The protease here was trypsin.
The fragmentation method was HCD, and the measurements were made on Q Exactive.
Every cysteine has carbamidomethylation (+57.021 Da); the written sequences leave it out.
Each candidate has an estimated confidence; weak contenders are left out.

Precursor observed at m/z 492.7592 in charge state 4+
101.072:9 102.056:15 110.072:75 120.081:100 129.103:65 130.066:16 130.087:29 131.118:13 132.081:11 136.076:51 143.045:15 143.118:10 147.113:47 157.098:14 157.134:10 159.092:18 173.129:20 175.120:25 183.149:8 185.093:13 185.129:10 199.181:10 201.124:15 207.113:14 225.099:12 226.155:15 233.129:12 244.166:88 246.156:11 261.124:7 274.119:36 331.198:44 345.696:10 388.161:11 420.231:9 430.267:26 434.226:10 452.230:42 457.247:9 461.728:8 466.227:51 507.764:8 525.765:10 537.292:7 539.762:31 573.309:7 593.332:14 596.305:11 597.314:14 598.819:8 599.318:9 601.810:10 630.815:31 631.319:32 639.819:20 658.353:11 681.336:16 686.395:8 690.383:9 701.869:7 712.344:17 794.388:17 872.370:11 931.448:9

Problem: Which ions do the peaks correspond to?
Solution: 120.081 immonium F, 244.166 y2, 110.072 immonium H, 129.103 y1-18, 136.076 immonium Y, 466.227 b7^2+, 147.113 y1, 331.198 y3, 631.319 b5, 630.815 b10-18^2+, 539.762 b8^2+, 130.087 y1-17, 430.267 y4, 639.819 b10^2+, 173.129 int LS-28, 794.388 b6, 226.155 y2-18, 102.056 immonium E, 201.124 int LS, 157.098 y3-18^2+, 593.332 y5, 185.093 int SP, 233.129 int PY-28, 596.305 b9^2+, 345.696 y6^2+, 931.448 b7, 690.383 y6, 261.124 int PY

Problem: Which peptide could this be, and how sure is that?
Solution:
1. VM[Oxidation]RVEYHFLSPYVSPK | 99%

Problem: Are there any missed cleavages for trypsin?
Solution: 1, after R3.